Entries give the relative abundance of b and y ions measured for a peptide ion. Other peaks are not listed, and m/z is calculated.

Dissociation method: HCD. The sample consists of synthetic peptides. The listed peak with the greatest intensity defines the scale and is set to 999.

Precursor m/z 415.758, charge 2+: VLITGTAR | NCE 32
#1 175.119  280 y1
#2 213.160  360 b2
#3 246.156  20 y2
#4 347.204  20 y3
#5 404.225  260 y4
#6 505.273  869 y5
#7 618.357  999 y6

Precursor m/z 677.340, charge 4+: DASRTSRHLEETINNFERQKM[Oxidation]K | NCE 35
#1 147.113  636 y1
#2 187.071  109 b2
#3 294.148  272 y2
#4 353.705  36 y5(2+)
#5 387.696  200 b7(2+)
#6 428.209  73 b11(3+)
#7 430.204  36 b4
#8 456.226  109 b8(2+)
#9 461.892  73 b12(3+)
#10 512.768  73 b9(2+)
#11 537.601  54 b14(3+)
#12 548.782  36 y8(2+)
#13 577.289  200 b10(2+)
#14 605.803  36 y9(2+)
#15 641.810  400 b11(2+)
#16 692.334  581 b12(2+)
#17 706.403  73 y5
#18 712.869  73 y11(2+)
#19 719.686  109 b18(3+)
#20 748.876  291 b13(2+)
#21 762.372  218 b19(3+)
#22 774.385  109 b7
#23 805.070  999 b20(3+)
#24 805.898  490 b14(2+)
#25 835.445  73 y6
#26 854.082  91 b21(3+)
#27 862.919  254 b15(2+)
#28 1000.975  54 b17(2+)

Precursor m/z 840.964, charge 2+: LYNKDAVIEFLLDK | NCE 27
#1 147.113  300 y1
#2 262.140  500 y2
#3 277.155  400 b2
#4 375.224  400 y3
#5 391.198  300 b3
#6 488.308  200 y4
#7 519.293  100 b4
#8 634.320  300 b5
#9 635.376  300 y5
#10 645.869  200 y11(2+)
#11 702.890  899 y12(2+)
#12 705.357  200 b6
#13 764.419  400 y6
#14 784.422  400 y13(2+)
#15 804.425  400 b7
#16 877.503  599 y7
#17 917.509  200 b8
#18 976.571  300 y8
#19 1046.552  200 b9
#20 1047.609  500 y9
#21 1162.635  999 y10
#22 1193.620  100 b10
#23 1290.730  200 y11
#24 1306.704  100 b11
#25 1404.773  200 y12

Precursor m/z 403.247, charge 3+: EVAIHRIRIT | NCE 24
#1 120.066  89 y1
#2 229.118  18 b2
#3 329.722  54 y5(2+)
#4 398.251  606 y6(2+)
#5 454.793  250 y7(2+)
#6 490.312  999 y8(2+)
#7 539.846  54 y9(2+)

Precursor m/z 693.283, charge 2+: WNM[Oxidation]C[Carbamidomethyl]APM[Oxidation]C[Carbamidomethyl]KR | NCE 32
#1 175.119  410 y1
#2 301.130  480 b2
#3 448.165  190 b3
#4 463.245  210 y3
#5 543.222  230 y8(2+)
#6 600.243  240 y9(2+)
#7 707.333  999 y5
#8 778.370  280 y6
#9 938.401  230 y7
#10 1085.436  240 y8

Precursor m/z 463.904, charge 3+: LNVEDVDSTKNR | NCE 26
#1 175.119  20 y1
#2 228.134  370 b2
#3 289.162  30 y2
#4 303.172  60 y5(2+)
#5 327.203  40 b3
#6 360.685  50 y6(2+)
#7 410.220  140 y7(2+)
#8 417.257  30 y3
#9 467.733  480 y8(2+)
#10 518.305  30 y4
#11 532.254  619 y9(2+)
#12 581.789  999 y10(2+)
#13 605.337  100 y5
#14 638.810  519 y11(2+)
#15 720.363  160 y6
#16 819.432  50 y7
#17 934.459  120 y8
#18 1063.501  70 y9

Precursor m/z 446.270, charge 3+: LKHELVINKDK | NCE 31
#1 147.113  160 y1
#2 242.186  130 b2
#3 254.648  90 b4(2+)
#4 262.140  400 y2
#5 311.190  210 b5(2+)
#6 360.724  140 b6(2+)
#7 379.245  110 b3
#8 390.235  320 y3
#9 504.278  909 y4
#10 508.288  340 b4
#11 548.311  579 y9(2+)
#12 612.359  110 y10(2+)
#13 617.362  999 y5
#14 621.372  300 b5
#15 716.430  280 y6
#16 720.440  270 b6
#17 829.514  150 y7
#18 958.557  170 y8

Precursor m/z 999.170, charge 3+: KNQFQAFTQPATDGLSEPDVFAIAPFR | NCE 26
#1 175.119  10 y1
#2 371.204  10 b3
#3 419.240  250 y3
#4 490.277  400 y4
#5 518.272  30 b4
#6 566.811  160 y10(2+)
#7 595.801  30 b10(2+)
#8 603.361  120 y5
#9 631.320  30 b11(2+)
#10 646.331  80 b5
#11 674.398  150 y6
#12 681.844  40 b12(2+)
#13 717.368  120 b6
#14 767.868  70 b14(2+)
#15 821.467  190 y7
#16 824.410  40 b15(2+)
#17 864.436  140 b7
#18 867.926  100 b16(2+)
#19 920.535  90 y8
#20 932.447  40 b17(2+)
#21 951.983  430 y18(2+)
#22 965.484  120 b8
#23 1016.013  20 y19(2+)
#24 1035.562  30 y9
#25 1088.021  10 b20(2+)
#26 1093.542  619 b9
#27 1132.615  999 y10
#28 1161.556  10 b21(2+)
#29 1197.074  10 b22(2+)
#30 1261.632  240 b11
#31 1348.690  410 y12
#32 1362.680  50 b12
#33 1461.774  40 y13
#34 1477.707  30 b13
#35 1518.795  70 y14
#36 1534.729  30 b14
#37 1633.822  90 y15
#38 1734.845  70 b16
#39 1863.887  40 b17
#40 1902.960  30 y18

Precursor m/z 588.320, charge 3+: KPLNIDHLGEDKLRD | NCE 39
#1 134.045  60 y1
#2 226.155  80 b2
#3 290.146  70 y2
#4 323.680  10 y5(2+)
#5 339.239  30 b3
#6 388.201  10 y6(2+)
#7 403.230  90 y3
#8 409.730  70 b7(2+)
#9 416.712  50 y7(2+)
#10 453.282  30 b4
#11 473.254  40 y8(2+)
#12 531.325  569 y4
#13 541.783  180 y9(2+)
#14 566.366  20 b5
#15 599.297  90 y10(2+)
#16 646.352  220 y5
#17 655.839  60 y11(2+)
#18 681.393  260 b6
#19 712.860  140 y12(2+)
#20 769.402  100 y13(2+)
#21 775.394  140 y6
#22 817.928  120 y14(2+)
#23 818.452  220 b7
#24 832.416  999 y7
#25 945.500  340 y8
#26 1082.559  230 y9
#27 1197.586  150 y10
#28 1310.670  30 y11
#29 1424.713  20 y12

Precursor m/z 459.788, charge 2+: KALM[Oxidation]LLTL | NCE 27
#1 132.102  569 y1
#2 200.139  20 b2
#3 230.633  50 b4(2+)
#4 233.150  999 y2
#5 287.175  30 b5(2+)
#6 313.223  60 b3
#7 343.717  30 b6(2+)
#8 346.234  20 y3
#9 394.241  320 b7(2+)
#10 460.259  240 b4
#11 573.343  759 b5
#12 686.427  769 b6
#13 787.475  470 b7